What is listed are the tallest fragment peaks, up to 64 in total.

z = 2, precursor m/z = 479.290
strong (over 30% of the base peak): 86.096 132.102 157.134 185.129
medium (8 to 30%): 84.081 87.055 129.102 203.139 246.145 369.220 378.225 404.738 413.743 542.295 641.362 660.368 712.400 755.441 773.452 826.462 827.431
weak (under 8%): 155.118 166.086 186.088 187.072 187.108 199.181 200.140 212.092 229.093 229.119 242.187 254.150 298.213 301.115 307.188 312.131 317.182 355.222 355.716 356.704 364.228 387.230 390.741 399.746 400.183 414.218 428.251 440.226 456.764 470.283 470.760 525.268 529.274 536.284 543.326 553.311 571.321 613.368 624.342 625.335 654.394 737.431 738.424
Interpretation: ALLKNNTAL
How sure: almost certain
Mods: none
Calculated monoisotopic mass: 956.5655 Da
Matched intensity: 63%
Bond coverage: 5 of 8
Taxon: Homo sapiens
Measured neutral mass: 956.565 Da
Order not shown by the fragments: A1-L2, K4-N6
Ion assignments: 132.102 [y1]; 203.139 [y2]; 660.368 [y6]; 773.452 [y7]; 387.230 [y7^2]; 185.129 [b2]; 298.213 [b3]; 654.394 [b6]; 755.441 [b7]; 378.225 [b7^2]; 413.743 [b8^2]; 737.431 [b7-H2O]; 369.220 [b7-H2O^2]; 404.738 [b8-H2O^2]; 157.134 [a2]; 470.283 [p-H2O^2]; 229.093 [int NN]; 242.187 [int LK]; 84.081 [immonium K-NH3]; 86.096 [immonium L/I]; 87.055 [immonium N]

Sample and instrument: This one is from Homo sapiens. Sample details: run type: fraction series; strain: SK-N-MC expressing HLA-A*02:01; material: cells; health: Ewing sarcoma; treatment: interferon gamma; dose: 100 IU/mL; time: 24 h; extract: HLA class I peptides (bb7.2 immunoprecipitation); fraction: 6. Protease: none. Peptides were fragmented with HCD and the spectra were recorded on Orbitrap Fusion.